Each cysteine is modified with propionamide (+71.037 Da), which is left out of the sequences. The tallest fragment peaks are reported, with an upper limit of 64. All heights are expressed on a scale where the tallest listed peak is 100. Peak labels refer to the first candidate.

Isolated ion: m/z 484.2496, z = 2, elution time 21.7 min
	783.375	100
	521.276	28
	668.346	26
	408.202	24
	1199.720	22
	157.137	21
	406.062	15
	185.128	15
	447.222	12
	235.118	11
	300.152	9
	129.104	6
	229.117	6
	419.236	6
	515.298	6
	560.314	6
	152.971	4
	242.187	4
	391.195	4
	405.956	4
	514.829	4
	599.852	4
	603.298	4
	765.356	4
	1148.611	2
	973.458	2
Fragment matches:
- 129.104: y1-H2O
- 185.128: b2
- 229.117: internal-LD
- 300.152: b3
- 447.222: b4
- 521.276: y4
- 560.314: b5
- 668.346: y5
- 765.356: y6-H2O
- 783.375: y6
Putative peptide: ALDFICSK, probability 0.98
Error: +0.2 ppm; Bond coverage: 4 of 7; Observed mass: 966.485 Da; Residues the ladder does not order: A1-L2, C6-K8

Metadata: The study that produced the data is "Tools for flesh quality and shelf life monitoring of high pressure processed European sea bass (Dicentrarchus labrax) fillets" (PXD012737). Organism: Dicentrarchus labrax. Experimental condition: run type: pooled QC. The proteins were cleaved with trypsin. The instrument used was TripleTOF 5600.